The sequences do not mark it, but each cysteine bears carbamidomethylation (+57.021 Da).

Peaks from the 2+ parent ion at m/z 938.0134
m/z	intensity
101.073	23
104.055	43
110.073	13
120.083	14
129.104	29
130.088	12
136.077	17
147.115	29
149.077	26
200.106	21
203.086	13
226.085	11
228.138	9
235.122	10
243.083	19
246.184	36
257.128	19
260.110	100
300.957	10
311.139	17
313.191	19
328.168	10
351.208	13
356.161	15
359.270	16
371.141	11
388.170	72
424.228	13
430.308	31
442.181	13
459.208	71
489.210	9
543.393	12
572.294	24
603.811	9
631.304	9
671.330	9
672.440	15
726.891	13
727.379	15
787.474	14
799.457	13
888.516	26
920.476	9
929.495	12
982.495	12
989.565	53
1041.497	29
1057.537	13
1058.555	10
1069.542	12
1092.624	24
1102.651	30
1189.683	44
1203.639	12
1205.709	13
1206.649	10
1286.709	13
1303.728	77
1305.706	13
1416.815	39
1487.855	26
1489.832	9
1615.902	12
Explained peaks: 147.115 [y1]; 246.184 [y2]; 359.270 [y3]; 430.308 [y4]; 543.393 [y5]; 672.440 [y6]; 787.474 [y7]; 888.516 [y8]; 989.565 [y9]; 1102.651 [y10]; 1189.683 [y11]; 1303.728 [y12]; 1416.815 [y13]; 1487.855 [y14]; 1615.902 [y15]; 260.110 [b2]; 388.170 [b3]; 459.208 [b4]; 572.294 [b5]; 129.104 [y1-H2O]; 130.088 [y1-NH3]; 1286.709 [y12-NH3]; 799.457 [y15-H2O(2+)]; 243.083 [b2-NH3]; 371.141 [b3-NH3]; 442.181 [b4-NH3]; 929.495 [parent-NH3(2+)]; 200.106 [internal QA]; 228.138 [internal LN]; 257.128 [internal QQ]; 313.191 [internal QAL]; 328.168 [internal QQA]; 101.073 [Imm-Q]; 104.055 [Imm-M]
Peptide matches:
#1 MQQALNSLTTDEIAIVK, very high
PTMs: none
Formula: C80H139N21O28S
Mass error: +16.2 ppm
Bond coverage: 15 of 16
Protein match: tRNA pseudouridine synthase A (truA, A0AAW9JSE9)
Taxon: Carnobacterium maltaromaticum
Precursor neutral mass: 1874.012 Da
Stretches of unproven order: M1-Q2

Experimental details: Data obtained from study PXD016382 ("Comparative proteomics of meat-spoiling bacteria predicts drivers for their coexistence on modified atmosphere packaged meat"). Sample details: material: bacterial cells; medium: meat simulation medium; time: exponential growth phase. The protein sample was treated with trypsin for digestion. Measured on Q Exactive HF-X (HCD).